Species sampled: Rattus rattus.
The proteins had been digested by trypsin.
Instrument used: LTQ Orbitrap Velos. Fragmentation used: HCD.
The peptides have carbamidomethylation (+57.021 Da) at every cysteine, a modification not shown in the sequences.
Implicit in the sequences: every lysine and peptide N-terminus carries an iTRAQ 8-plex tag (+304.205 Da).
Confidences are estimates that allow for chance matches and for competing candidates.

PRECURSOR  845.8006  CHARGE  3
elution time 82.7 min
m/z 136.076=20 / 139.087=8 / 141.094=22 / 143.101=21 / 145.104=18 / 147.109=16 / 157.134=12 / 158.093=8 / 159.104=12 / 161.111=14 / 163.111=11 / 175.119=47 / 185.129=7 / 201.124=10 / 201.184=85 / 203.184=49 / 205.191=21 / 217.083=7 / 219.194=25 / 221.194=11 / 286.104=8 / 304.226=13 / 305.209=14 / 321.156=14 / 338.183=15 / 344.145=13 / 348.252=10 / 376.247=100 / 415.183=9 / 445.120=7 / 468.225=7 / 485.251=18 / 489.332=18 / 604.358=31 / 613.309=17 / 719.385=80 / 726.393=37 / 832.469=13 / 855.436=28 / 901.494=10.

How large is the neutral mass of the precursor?
2534.380 Da, i.e. (m/z − 1.00728) × 3.

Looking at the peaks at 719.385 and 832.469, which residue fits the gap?
Observed 113.084, residue mass 113.084, matched to leucine or isoleucine (L/I).

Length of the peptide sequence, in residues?
The peptide is 16 residues long.

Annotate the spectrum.
136.076 = imm. Y, 158.093 = y1-NH3, 175.119 = y1, 201.124 = internal-IS, 217.083 = internal-SE, 305.209 = intact tag, 321.156 = y2-NH3, 338.183 = y2, 344.145 = internal-LDD, 348.252 = a1, 376.247 = b1, 468.225 = y3-NH3, 485.251 = y3, 489.332 = b2, 604.358 = b3, 613.309 = y4, 719.385 = b4, 726.393 = y5, 832.469 = b5, 855.436 = y6, 901.494 = b6-H2O

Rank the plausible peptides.
ALDDISESIKELQFYR
Confidence: 99%
Alternatives: none

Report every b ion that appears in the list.
b1, b2, b3, b4 and b5.

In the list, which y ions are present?
y1, y2, y3, y4, y5 and y6.